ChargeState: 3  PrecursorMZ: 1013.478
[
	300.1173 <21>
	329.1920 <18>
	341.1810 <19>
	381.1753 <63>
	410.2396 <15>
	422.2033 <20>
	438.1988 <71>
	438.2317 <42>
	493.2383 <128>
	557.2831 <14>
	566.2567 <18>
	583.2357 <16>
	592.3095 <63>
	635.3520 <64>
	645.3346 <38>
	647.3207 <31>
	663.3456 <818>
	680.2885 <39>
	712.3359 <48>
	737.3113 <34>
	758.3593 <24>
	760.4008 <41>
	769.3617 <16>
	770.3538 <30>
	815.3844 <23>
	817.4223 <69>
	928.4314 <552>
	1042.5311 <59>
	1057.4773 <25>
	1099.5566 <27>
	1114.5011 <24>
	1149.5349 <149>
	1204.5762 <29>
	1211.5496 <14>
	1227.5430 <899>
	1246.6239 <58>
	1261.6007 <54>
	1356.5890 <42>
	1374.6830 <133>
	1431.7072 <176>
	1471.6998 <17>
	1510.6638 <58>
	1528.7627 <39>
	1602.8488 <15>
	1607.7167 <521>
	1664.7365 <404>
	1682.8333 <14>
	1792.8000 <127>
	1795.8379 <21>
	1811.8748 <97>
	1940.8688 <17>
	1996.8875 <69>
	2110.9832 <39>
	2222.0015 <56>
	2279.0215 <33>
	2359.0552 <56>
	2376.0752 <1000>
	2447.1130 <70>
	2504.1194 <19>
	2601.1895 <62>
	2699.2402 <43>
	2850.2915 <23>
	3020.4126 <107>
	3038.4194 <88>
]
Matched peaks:
300.1173	int(GEP(ox))
329.1920	y3
341.1810	b4
381.1753	int(PPGE)
410.2396	a5
422.2033	int(P(ox)GPPG)
438.2317	b5
493.2383	int(P(ox)GPPGA)
557.2831	y5
583.2357	int(PGEP(ox)GE)
592.3095	b7
635.3520	a8
645.3346	b8-H2O
663.3456	b8
758.3593	y8
760.4008	b9
815.3844	y9
817.4223	b10
928.4314	y10
1042.5311	b12
1057.4773	y11
1099.5566	b13
1114.5011	y12
1227.5430	y13
1246.6239	b14
1356.5890	y14
1374.6830	b15
1431.7072	b16
1510.6638	y16
1528.7627	b17
1607.7167	y17
1664.7365	y18
1682.8333	b19
1792.8000	y19
1811.8748	b20
1996.8875	y21
2110.9832	b23
2222.0015	y23
2279.0215	y24
2359.0552	y25-NH3
2376.0752	y25
2447.1130	y26
2504.1194	y27
2601.1895	y28
2850.2915	y31-H2O
3038.4194	parent
What it could be:
1. GLP(ox)GPPGAPGPQGFQGPPGEP(ox)GEP(ox)GGSGPMGPR, probability 0.70
Neutral mass: 3037.412 Da

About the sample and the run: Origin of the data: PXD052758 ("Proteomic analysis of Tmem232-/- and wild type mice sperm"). Sample: Mus musculus. Conditions of this sample: material: sperm from caudal epididymis; time: 8 weeks old; multiplexed genotypes: Tmem232 knockout and wild type. Digestion of the proteins employed trypsin. The instrument used was timsTOF Pro. Multiply charged fragments may be listed at their singly charged m/z, since the data were charge-deconvoluted.